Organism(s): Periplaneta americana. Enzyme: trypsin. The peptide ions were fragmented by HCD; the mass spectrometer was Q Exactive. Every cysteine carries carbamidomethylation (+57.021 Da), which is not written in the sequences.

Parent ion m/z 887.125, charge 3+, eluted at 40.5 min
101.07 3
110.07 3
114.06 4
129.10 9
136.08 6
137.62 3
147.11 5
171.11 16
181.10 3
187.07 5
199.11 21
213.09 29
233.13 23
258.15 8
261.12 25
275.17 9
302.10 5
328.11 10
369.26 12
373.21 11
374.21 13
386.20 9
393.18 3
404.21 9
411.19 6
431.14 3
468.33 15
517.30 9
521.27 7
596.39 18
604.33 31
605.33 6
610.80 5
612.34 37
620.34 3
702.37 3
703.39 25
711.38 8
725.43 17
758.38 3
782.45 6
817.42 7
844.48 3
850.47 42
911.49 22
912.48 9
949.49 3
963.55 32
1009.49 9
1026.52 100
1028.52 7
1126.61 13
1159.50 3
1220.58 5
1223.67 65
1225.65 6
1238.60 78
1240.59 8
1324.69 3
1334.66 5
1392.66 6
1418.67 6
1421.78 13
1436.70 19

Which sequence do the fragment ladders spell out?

The precursor has m/z 887.125 and charge 3+, which gives a neutral mass of 2658.353 Da.

The y ions, taken from the C-terminus, build up from water plus a proton (19.018):
y1 147.11: +128.09 = K
y2 275.17: +128.06 = Q
y3 404.21: +129.04 = E
y4 517.30: +113.09 = L/I
y5 604.33: +87.03 = S
y6 703.39: +99.06 = V
y7 850.47: +147.08 = F
y8 963.55: +113.08 = L/I
y9 1126.61: +163.06 = Y
y10 1223.67: +97.06 = P
y12 1421.78: +198.11 = a gap that may be P + T (this step gives no order)
The whole peptide (MH+) lies 1237.58 above the last y ion, matching a gap, left open

b series from the N-terminal end, starting value H+ (1.007):
b? 369.26: +368.25 = a gap, left open
b? 468.33: +99.07 = V
b? 596.39: +128.06 = Q
b? 725.43: +129.04 = E
b? 782.45: +57.02 = G
b? 911.49: +129.04 = E
b? 1026.52: +115.03 = D
b? 1238.60: +212.08 = a gap that may be D + P (this step gives no order)
b? 1436.70: +198.10 = a gap that may be P + T (this step gives no order)

Combined: [gap 368.25]VQEGED[gap 212.08][gap 198.10]PYLFVSLEQK. These steps give only the mass of each gap. Mass does not tell L from I, so L stands for either.

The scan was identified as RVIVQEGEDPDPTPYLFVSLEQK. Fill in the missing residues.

- RVI: calculated 368.254, observed 368.25
- PD: calculated 212.080, observed 212.08
- PT: calculated 198.100, observed 198.10
The whole peptide comes to 2658.354 Da, against 2658.353 measured.

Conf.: 99%
Assigned peaks: Q immonium (101.07), y1-18 (129.10), Y immonium (136.08), y1 (147.11), internal PT-28 (171.11), internal PT-18 (181.10), internal EG (187.07), internal PT (199.11), internal DP (213.09), internal PY-28 (233.13), y2-17 (258.15), internal PY (261.12), y2 (275.17), internal GED (302.10), internal DPD (328.11), b3 (369.26), internal PYL (374.21), y3-18 (386.20), y3 (404.21), internal PDPT (411.19), internal EGED (431.14), b4 (468.33), y4 (517.30), internal PYLF (521.27), b5 (596.39), y5 (604.33), b11-18(2+) (610.80), y10(2+) (612.34), internal PYLFV (620.34), y12-18(2+) (702.37), y6 (703.39), y12(2+) (711.38), b6 (725.43), b14-18(2+) (758.38), b7 (782.45), y14(2+) (817.42), y7 (850.47), b8 (911.49), y8 (963.55), b9-17 (1009.49), b9 (1026.52), b18(2+) (1028.52), y9 (1126.61), b11-18 (1220.58), y10 (1223.67), b11 (1238.60), b13-18 (1418.67), y12 (1421.78), b13 (1436.70)